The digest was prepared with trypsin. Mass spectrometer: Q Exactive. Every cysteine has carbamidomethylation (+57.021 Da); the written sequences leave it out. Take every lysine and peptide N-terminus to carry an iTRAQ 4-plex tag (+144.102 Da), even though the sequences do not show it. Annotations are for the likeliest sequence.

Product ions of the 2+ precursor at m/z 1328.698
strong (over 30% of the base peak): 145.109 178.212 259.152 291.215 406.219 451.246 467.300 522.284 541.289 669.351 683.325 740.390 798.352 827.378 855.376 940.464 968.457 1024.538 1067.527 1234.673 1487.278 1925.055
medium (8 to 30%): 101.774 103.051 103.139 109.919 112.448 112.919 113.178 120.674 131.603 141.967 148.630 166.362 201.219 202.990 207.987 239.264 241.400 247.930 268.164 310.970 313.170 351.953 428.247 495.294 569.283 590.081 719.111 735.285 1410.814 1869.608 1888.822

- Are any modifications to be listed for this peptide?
  Yep: deamidation on N6.

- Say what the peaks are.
  intact tag	145.109
b1+	259.152
PLG internal	268.164
y1+	291.215
b2+	406.219
y2+	451.246
PLGAGV internal	495.294
y3+	522.284
a3+	541.289
b3+	569.283
y4+	669.351
b5+	683.325
y5+	740.390
b6+	798.352
a7+	827.378
b7+	855.376
a8+	940.464
b8+	968.457
y9+	1024.538
b9+	1067.527
y11+	1234.673

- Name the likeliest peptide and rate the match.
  {"NFYGGN[+0.9840]GIVGAQVPLGAGVAFACK": 0.99}

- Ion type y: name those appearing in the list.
  y1, y2, y3, y4, y5, y9 and y11.